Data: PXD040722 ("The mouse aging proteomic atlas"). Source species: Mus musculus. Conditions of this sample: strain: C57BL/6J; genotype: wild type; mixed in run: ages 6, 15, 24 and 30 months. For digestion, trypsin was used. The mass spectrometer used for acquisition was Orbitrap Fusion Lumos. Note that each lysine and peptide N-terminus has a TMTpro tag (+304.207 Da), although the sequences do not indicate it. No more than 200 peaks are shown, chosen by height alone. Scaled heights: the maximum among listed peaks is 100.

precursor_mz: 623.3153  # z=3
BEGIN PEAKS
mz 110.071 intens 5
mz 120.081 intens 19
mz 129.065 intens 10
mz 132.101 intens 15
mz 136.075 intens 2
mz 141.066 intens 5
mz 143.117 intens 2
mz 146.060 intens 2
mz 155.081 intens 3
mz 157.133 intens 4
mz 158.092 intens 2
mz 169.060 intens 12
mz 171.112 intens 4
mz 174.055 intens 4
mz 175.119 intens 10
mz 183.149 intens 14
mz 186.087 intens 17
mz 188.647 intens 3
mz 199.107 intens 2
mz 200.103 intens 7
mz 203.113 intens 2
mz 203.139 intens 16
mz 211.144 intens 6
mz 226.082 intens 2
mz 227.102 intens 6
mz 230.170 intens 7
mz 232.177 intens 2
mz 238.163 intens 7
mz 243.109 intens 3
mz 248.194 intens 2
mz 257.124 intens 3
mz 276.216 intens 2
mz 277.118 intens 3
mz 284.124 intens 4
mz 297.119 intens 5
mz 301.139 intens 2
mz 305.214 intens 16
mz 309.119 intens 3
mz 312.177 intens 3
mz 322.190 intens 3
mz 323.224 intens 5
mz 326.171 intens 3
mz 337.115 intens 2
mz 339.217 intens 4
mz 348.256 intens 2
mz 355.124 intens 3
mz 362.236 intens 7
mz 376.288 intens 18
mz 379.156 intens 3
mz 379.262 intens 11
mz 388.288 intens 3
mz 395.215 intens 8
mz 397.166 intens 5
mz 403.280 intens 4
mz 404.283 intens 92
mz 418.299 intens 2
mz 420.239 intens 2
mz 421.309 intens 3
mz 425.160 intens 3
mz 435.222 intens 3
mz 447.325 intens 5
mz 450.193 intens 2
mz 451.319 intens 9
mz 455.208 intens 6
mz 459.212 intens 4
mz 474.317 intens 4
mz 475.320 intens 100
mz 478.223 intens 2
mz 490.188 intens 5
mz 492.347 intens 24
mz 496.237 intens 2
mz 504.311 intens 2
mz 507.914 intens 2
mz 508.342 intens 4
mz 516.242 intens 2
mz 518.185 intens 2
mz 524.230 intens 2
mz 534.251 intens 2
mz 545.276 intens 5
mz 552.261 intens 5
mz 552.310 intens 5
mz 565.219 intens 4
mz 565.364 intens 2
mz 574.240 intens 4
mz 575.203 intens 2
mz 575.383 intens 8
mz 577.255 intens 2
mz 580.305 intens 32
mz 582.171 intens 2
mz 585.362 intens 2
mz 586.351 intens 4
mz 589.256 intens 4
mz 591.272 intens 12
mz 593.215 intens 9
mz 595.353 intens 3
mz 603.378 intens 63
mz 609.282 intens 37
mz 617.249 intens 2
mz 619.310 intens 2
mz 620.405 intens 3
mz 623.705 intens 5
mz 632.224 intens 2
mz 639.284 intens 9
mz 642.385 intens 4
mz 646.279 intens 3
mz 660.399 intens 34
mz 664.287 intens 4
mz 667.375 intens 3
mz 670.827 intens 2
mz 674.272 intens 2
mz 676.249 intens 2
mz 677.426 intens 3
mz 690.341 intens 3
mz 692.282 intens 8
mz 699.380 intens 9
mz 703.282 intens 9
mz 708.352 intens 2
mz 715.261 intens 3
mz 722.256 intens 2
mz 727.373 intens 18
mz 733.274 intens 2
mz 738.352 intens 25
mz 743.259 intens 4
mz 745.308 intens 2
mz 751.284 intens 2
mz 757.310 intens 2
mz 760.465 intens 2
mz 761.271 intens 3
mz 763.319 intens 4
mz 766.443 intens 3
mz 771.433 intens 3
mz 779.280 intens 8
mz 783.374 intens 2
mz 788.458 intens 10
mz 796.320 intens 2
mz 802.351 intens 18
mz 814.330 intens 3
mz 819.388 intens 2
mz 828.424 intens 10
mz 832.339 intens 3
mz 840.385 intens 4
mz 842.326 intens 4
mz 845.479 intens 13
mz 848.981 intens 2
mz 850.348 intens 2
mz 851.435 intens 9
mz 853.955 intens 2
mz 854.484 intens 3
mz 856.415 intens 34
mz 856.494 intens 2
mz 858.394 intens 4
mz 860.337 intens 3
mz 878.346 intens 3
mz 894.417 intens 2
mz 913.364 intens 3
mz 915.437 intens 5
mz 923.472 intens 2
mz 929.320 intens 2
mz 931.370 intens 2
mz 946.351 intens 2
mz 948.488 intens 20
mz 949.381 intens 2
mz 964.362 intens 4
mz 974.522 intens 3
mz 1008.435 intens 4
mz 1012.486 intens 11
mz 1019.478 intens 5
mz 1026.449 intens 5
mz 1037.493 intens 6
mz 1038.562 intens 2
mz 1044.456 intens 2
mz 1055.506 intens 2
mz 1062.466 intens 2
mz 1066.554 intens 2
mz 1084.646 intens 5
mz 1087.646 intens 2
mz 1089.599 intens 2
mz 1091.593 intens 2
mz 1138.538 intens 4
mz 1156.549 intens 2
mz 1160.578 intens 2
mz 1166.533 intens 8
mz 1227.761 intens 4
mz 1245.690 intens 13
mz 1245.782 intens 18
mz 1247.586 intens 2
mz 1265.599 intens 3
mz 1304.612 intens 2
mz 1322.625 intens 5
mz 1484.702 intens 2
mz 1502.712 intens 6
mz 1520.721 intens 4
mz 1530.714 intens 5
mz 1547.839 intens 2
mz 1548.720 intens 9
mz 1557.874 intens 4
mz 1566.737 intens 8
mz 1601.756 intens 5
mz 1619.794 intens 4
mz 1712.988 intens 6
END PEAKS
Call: VAQGQGEGEVGPEVAL and an aluminium ion in place of three protons (+23.958 Da), position not fixed by the fragments 0.90
From protein: NADH dehydrogenase [ubiquinone] 1 beta subcomplex subunit 7 (Ndufb7, Q9CR61)
Species: Mus musculus
Observed mass: 1866.924 Da
Fragment matches: {"143.117": "internal VA-CO", "155.081": "internal GP", "158.092": "internal QG-CO", "171.112": "internal VA", "186.087": "internal QG", "200.103": "internal AQ", "203.139": "y2", "243.109": "internal GQG", "257.124": "internal AQG", "305.214": "tag ion", "376.288": "a1", "404.283": "b1", "447.325": "a2", "455.208": "y4", "475.320": "b2", "534.251": "y5-H2O", "552.261": "y5", "575.383": "a3", "585.362": "b3-H2O", "586.351": "b3-NH3", "591.272": "y6-H2O", "603.378": "b3", "609.282": "y6", "642.385": "b4-H2O", "660.399": "b4", "690.341": "y7-H2O", "708.352": "y7", "760.465": "a5", "771.433": "b5-NH3", "788.458": "b5", "819.388": "y8-H2O", "845.479": "b6", "894.417": "y9", "974.522": "b7", "1062.466": "y11-H2O", "1160.578": "b9", "1548.720": "b13-H2O", "1566.737": "b13"}